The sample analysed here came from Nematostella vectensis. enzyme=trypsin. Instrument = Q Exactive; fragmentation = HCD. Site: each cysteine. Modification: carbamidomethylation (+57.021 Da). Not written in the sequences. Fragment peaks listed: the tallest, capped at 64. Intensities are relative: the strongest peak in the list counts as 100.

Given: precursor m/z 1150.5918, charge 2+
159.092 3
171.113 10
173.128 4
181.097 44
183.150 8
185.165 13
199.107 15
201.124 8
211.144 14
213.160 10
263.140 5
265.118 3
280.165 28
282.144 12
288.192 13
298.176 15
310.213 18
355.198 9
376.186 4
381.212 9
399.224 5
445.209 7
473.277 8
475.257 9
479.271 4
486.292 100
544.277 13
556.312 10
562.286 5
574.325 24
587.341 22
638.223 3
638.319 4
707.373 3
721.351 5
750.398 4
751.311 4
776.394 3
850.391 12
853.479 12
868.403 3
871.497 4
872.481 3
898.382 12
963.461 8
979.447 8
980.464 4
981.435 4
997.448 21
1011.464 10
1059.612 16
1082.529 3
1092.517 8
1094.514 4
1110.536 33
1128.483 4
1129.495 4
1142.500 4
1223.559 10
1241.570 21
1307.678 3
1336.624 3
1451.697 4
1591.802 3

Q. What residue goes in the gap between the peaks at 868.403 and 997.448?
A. A gap of 129.045 fits glutamate (E), residue mass 129.043.

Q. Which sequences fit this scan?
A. VLFDYTEELMPIVYTPTVGL (prob. 99%)

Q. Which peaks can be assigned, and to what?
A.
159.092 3 n/a
171.113 10 y2-H2O
173.128 4 int(TV-CO)
181.097 44 int(TP-H2O)
183.150 8 int(PI-CO)
185.165 13 a2
199.107 15 int(TP)
201.124 8 int(TV)
211.144 14 int(PI)
213.160 10 b2
263.140 5 int(VY)
265.118 3 int(YT)
280.165 28 int(PTV-H2O)
282.144 12 n/a
288.192 13 y3
298.176 15 int(PTV)
310.213 18 int(PIV)
355.198 9 int(PTVG)
376.186 4 int(LFD)
381.212 9 n/a
399.224 5 int(TPTV)
445.209 7 n/a
473.277 8 int(PIVY)
475.257 9 b4
479.271 4 n/a
486.292 100 y5
544.277 13 n/a
556.312 10 n/a
562.286 5 n/a
574.325 24 int(PIVYT)
587.341 22 y6
638.223 3 n/a
638.319 4 b5
707.373 3 n/a
721.351 5 b6-H2O
750.398 4 y7
751.311 4 n/a
776.394 3 n/a
850.391 12 b7-H2O
853.479 12 n/a
868.403 3 b7
871.497 4 n/a
872.481 3 n/a
898.382 12 n/a
963.461 8 n/a
979.447 8 b8-H2O
980.464 4 n/a
981.435 4 n/a
997.448 21 b8
1011.464 10 n/a
1059.612 16 y10
1082.529 3 n/a
1092.517 8 b9-H2O
1094.514 4 n/a
1110.536 33 b9
1128.483 4 n/a
1129.495 4 n/a
1142.500 4 n/a
1223.559 10 b10-H2O
1241.570 21 b10
1307.678 3 n/a
1336.624 3 n/a
1451.697 4 b12
1591.802 3 n/a

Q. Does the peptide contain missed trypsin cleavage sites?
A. No site was missed.

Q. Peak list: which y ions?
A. y3, y5, y6, y7 and y10.

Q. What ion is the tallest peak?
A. That's y5 at m/z 486.292, in other words the last 5 residues (PTVGL), charge 1+.

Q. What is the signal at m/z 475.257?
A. Identity of m/z 475.257: b4 - the first 4 residues (VLFD), charge 1+.